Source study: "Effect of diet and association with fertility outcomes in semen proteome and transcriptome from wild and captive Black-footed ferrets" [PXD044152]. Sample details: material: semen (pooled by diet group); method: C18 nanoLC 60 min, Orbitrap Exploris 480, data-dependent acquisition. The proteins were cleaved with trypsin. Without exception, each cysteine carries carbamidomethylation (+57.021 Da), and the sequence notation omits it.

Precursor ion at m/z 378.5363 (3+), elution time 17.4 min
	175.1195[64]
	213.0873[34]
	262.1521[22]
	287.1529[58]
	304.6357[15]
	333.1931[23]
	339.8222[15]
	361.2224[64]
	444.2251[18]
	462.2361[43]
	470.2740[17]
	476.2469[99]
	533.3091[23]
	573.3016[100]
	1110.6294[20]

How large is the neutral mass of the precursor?
Taking the proton mass 1.00728 off the m/z and then multiplying by 3 gives 1132.587 Da.

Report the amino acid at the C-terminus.
R, that is, arginine.

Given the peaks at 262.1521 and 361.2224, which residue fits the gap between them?
For a gap of 99.0703, the match is valine (V), with residue mass 99.0684.

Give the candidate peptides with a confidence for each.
{"KGFEVPDVSR": 0.99}

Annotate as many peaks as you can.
{"y1": 175.1195, "y2": 262.1521, "y3": 361.2224, "y4": 476.2469, "y5": 573.3016, "y5++": 287.1529, "b3": 333.1931, "b4": 462.2361, "b4-H2O": 444.2251, "PD internal": 213.0873}

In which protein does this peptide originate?
Protein FAM205C (FAM205C, A0A8U0MM16, Mustela putorius), residues 418 to 427; number of other genes with the same peptide: 1.

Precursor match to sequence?
We calculate m/z 378.5365, so the error is -0.5 ppm.

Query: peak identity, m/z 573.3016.
m/z 573.3016 represents y5, namely the last 5 residues (PDVSR), charge 1+.